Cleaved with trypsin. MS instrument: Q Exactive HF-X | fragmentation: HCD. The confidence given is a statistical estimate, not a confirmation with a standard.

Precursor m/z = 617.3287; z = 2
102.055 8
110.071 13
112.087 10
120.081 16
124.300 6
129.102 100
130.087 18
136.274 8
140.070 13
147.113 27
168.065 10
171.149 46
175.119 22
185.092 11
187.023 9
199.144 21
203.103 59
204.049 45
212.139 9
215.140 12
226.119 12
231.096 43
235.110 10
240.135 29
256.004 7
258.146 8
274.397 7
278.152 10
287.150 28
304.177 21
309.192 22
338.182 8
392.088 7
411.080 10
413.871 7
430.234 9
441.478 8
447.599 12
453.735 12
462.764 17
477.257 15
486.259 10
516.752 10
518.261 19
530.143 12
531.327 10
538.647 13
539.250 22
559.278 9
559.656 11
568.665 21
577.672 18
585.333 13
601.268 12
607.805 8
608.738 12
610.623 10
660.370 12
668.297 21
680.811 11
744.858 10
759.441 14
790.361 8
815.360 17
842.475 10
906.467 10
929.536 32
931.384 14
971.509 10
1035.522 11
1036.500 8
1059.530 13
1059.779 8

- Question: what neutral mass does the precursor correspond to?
  1232.643 Da, found by subtracting 1.00728 from the m/z and multiplying the difference by 2.

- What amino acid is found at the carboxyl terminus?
  The residue is arginine (R).

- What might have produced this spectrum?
  VVEM(ox)VEEKVR
Confidence in the match: 99%

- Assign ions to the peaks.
  102.055,imm(E)
112.087,imm(R-NH3)
171.149,a(2)
175.119,y(1)
199.144,b(2)
453.735,y(7)²⁺
486.259,y(8)-CH4SO²⁺
518.261,y(8)²⁺
531.327,y(4)
559.278,y(9)-NH3²⁺
585.333,prec-CH4SO²⁺
660.370,y(5)
759.441,y(6)
842.475,y(7)-CH4SO
906.467,y(7)
1035.522,y(8)
1059.530,b(9)

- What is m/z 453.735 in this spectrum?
  The signal at m/z 453.735 is annotated y(7)²⁺: the last 7 residues (MVEEKVR), charge 2+.

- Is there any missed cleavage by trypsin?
  Count: 1. Location: after K8.

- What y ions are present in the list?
  y1, y4, y5, y6, y7 and y8.

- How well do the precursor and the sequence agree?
  m/z calculated: 617.3290. Resulting error: -0.5 ppm.